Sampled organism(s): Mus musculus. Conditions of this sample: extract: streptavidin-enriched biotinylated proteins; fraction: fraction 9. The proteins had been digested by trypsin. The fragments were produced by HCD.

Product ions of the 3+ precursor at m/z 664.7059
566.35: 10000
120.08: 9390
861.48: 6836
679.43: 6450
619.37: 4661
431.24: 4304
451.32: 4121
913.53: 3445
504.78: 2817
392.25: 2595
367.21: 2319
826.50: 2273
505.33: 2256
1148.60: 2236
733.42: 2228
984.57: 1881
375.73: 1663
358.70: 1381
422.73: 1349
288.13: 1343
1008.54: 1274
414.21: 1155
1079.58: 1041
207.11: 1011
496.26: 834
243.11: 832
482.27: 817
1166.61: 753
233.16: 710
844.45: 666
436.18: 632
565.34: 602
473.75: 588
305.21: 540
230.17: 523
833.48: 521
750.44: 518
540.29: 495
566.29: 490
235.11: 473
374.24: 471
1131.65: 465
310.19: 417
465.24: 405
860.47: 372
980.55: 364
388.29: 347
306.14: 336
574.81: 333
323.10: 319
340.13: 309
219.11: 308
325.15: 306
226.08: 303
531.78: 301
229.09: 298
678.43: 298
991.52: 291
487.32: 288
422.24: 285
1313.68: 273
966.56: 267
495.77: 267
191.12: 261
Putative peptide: (tmtpro)-SLNNQFASFIDK(tmtpro) (secure)
Error: -0.7 ppm; Matched intensity: 72%; Bonds covered: 11 of 11; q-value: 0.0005; Measured neutral mass: 1991.096 Da; Order not fixed by the main ion series: none
Annotated peaks:
566.35 y2
120.08 imm(F)
861.48 b5
679.43 y3
619.37 b3
451.32 y1
913.53 y5
392.25 b1
826.50 y4
505.33 b2
1148.60 b8-H2O
733.42 b4
984.57 y6
288.13 internal FAS-H2O
1008.54 b6
1079.58 b7
207.11 internal SF-CO
243.11 internal NQ
1166.61 b8
844.45 b5-NH3
305.21 whole tag
833.48 a5
235.11 internal SF
980.55 a6
306.14 internal FAS
219.11 internal FA
229.09 internal NN
991.52 b6-NH3
487.32 b2-H2O
1313.68 b9
966.56 y6-H2O
191.12 internal FA-CO